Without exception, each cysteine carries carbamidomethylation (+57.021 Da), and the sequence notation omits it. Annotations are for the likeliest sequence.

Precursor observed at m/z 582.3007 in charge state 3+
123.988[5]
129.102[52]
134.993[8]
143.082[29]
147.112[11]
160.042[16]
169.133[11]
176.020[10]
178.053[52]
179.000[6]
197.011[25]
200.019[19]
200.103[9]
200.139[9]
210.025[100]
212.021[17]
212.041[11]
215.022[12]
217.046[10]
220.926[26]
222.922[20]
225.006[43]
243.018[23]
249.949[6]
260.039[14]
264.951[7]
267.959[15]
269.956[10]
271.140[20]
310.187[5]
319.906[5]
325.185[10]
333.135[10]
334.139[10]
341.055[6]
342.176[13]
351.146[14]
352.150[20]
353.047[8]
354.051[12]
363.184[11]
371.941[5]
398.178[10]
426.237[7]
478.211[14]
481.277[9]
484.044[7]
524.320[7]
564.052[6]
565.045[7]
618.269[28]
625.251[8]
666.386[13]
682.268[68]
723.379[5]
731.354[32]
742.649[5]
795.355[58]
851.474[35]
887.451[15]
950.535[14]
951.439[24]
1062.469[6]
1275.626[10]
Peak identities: 147.112: y1, 363.184: y3, 478.211: y4, 625.251: y5, 682.268: y6, 795.355: y7, 398.178: y7++, 951.439: y9, 1275.626: y12, 143.082: b2, 271.140: b3, 342.176: b4, 666.386: b7, 851.474: b9, 426.237: b9++, 950.535: b10, 129.102: y1-H2O, 618.269: y6-CH4SO, 731.354: y7-CH4SO, 887.451: y9-CH4SO, 1062.469: y10-NH3, 325.185: b7-NH3++, 481.277: internal PVQGV
First choice: AAQAKPVQGVLGM[Oxidation]DSEK
P(correct): 99%
Lower-ranked matches: none
Share of listed intensity explained: 45%
Observed mass: 1743.880 Da
Residues whose order the peaks leave open: P6-V7, S15-E16

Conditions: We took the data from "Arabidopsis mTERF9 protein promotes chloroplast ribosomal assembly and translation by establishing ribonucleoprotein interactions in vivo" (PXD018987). This sample is of Arabidopsis thaliana origin. Measured on Q Exactive.